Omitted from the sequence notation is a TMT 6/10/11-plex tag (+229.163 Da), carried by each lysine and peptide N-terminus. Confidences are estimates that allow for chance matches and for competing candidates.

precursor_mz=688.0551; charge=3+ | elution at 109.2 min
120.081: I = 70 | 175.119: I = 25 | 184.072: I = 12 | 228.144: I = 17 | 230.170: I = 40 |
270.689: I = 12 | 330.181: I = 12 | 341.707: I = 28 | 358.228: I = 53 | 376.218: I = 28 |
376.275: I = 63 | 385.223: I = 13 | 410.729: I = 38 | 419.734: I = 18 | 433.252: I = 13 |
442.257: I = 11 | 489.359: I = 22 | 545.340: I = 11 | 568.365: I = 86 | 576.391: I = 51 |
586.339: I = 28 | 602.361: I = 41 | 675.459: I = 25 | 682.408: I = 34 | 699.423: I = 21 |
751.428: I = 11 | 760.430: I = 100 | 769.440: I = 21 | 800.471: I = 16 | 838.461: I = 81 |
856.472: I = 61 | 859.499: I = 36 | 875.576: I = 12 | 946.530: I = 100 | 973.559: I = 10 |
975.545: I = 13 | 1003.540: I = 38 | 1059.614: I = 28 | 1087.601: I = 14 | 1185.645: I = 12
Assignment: GAPINSSFISVASGSGLLR, probability 99%
PTMs: only the fixed ones
Calculated mass: 2061.1421 Da
Matched intensity: 65%
Bond coverage: 12 of 18
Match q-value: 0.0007
Fragment assignments: 175.119 = y1, 545.340 = y5, 602.361 = y6, 760.430 = y8, 859.499 = y9, 946.530 = y10, 1059.614 = y11, 358.228 = b2, 568.365 = b4, 682.408 = b5, 769.440 = b6, 856.472 = b7, 1003.540 = b8, 751.428 = b6-H2O, 838.461 = b7-H2O, 1185.645 = b10-H2O, 975.545 = a8, 120.081 = F immonium, 230.170 = whole tag
Looks chimeric with: INELTTANVSLVSIK, charge 3, m/z 687.42; its peaks: 376.275 = y1, 489.359 = y2, 576.391 = y3, 586.339 = b3, 675.459 = y4, 699.423 = b4, 800.471 = b5, 875.576 = y6

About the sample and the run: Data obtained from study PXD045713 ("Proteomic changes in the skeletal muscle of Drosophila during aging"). Sample from Drosophila melanogaster. Experimental condition: run type: fraction series; strain: w1118; material: thorax (skeletal muscle), male; mixed conditions: age 1 week and 8 weeks; fraction: 7. The sample was digested using trypsin. Peptides were fragmented with HCD and the spectra were recorded on Orbitrap Fusion.